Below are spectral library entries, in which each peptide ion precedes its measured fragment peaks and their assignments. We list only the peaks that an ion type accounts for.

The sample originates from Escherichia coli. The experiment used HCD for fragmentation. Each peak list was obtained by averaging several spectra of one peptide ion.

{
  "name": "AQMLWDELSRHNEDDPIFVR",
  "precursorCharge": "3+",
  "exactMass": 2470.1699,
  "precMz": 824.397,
  "ms2": [[175.119,18,"y1"],[183.077,22,"b2-17"],[183.149,7,"PI-28 internal"],[200.103,81,"b2"],[211.145,7,"PI internal"],[215.140,16,"EL-28 internal"],[243.135,6,"EL internal"],[260.107,7,"QM internal"],[331.144,37,"b3"],[444.225,7,"b4"],[631.394,100,"y5"],[742.866,9,"y12^2+"],[746.422,19,"y6"],[799.410,10,"y13^2+"],[863.929,24,"y14^2+"],[921.440,38,"y15^2+"],[990.492,6,"y8"],[1005.968,6,"y16-17^2+"],[1014.484,70,"y16^2+"],[1071.026,36,"y17^2+"],[1136.550,44,"y18^2+"]]
}
Assignment confidence: 0.99

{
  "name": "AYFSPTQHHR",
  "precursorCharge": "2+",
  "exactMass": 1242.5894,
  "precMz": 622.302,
  "ms2": [[110.072,18,"imm(H)"],[120.081,59,"imm(F)"],[136.076,46,"imm(Y)"],[175.119,34,"y1"],[207.113,96,"a2"],[235.108,83,"b2"],[312.178,24,"y2"],[379.197,4,"y6-18^2+"],[382.177,11,"b3"],[388.202,49,"y6^2+"],[431.717,31,"y7^2+"],[449.238,21,"y3"],[469.208,5,"b4"],[496.247,7,"y8-18^2+"],[505.252,12,"y8^2+"],[577.295,10,"y4"],[586.786,5,"y9^2+"],[678.343,12,"y5"],[758.373,6,"y6-17"],[775.397,100,"y6"],[862.428,62,"y7"],[992.477,5,"y8-17"],[1009.497,42,"y8"]]
}
Assignment confidence: 0.99

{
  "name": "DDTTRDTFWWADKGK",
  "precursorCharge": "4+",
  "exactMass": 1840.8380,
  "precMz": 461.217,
  "ms2": [[129.103,37,"y1-18"],[130.087,16,"y1-17"],[147.114,29,"y1"],[159.093,100,"imm(W)"],[203.068,16,"a2"],[204.136,11,"y2"],[231.063,10,"b2"],[332.232,15,"y3"],[344.179,4,"y6-17^2+"],[352.692,4,"y6^2+"],[445.732,4,"y7^2+"],[447.259,13,"y4"],[518.297,35,"y5"],[704.379,28,"y6"],[890.455,5,"y7"]]
}
Assignment confidence: 0.99